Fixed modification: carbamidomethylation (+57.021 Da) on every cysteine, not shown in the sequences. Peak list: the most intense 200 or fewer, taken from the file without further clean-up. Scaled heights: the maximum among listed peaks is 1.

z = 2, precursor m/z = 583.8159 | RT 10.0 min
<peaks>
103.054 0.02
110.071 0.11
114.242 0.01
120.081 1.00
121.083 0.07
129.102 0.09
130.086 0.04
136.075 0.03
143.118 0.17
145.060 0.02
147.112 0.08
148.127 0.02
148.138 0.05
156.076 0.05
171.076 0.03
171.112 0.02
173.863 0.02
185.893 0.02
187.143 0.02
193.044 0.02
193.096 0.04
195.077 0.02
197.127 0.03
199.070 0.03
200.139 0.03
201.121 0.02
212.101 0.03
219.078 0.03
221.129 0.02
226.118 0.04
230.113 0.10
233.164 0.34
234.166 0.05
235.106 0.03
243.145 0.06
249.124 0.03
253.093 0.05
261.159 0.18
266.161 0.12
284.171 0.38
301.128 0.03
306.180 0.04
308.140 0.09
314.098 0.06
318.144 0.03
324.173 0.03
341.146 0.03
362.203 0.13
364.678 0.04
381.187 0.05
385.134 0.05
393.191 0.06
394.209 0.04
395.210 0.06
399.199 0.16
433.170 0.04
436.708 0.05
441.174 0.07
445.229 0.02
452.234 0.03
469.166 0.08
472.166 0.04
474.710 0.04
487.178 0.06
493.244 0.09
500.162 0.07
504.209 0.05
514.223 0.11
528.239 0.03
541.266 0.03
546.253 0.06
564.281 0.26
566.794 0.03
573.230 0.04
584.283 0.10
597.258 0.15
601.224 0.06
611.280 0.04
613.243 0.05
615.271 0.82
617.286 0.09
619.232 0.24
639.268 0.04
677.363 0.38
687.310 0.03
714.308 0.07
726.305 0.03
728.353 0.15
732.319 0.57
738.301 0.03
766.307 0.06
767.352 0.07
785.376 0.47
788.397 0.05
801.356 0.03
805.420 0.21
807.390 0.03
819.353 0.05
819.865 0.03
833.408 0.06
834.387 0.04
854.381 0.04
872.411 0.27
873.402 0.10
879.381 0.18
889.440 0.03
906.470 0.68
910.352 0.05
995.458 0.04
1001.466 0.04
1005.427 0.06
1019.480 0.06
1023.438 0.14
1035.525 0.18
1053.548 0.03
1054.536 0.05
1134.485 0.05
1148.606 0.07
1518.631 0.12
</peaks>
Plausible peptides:
#1 LFTQLAMSGAK (firm)
Modifications: none; Theoretical neutral mass: 1165.6165 Da; Intensity explained: 35%; Backbone bonds with an ion: 8 of 10; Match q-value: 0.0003; Precursor neutral mass: 1165.617 Da; Order not fixed by the main ion series: S8-A10
Fragment matches:
147.112,y1
493.244,y5
564.281,y6
677.363,y7
906.470,y9
1053.548,y10
261.159,b2
362.203,b3
805.420,b7
129.102,y1-H2O
130.086,y1-NH3
200.139,y2-H2O
201.121,y2-NH3
394.209,y8-H2O²⁺
889.440,y9-NH3
445.229,y9-NH3²⁺
1035.525,y10-H2O
243.145,b2-H2O
788.397,b7-NH3
233.164,a2
120.081,F immonium
121.083,F immonium isotope
234.166,a2 isotope

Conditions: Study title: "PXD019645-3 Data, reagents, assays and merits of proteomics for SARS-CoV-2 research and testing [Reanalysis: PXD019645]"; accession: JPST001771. The digestion used trypsin. Which instrument? Orbitrap Fusion Lumos.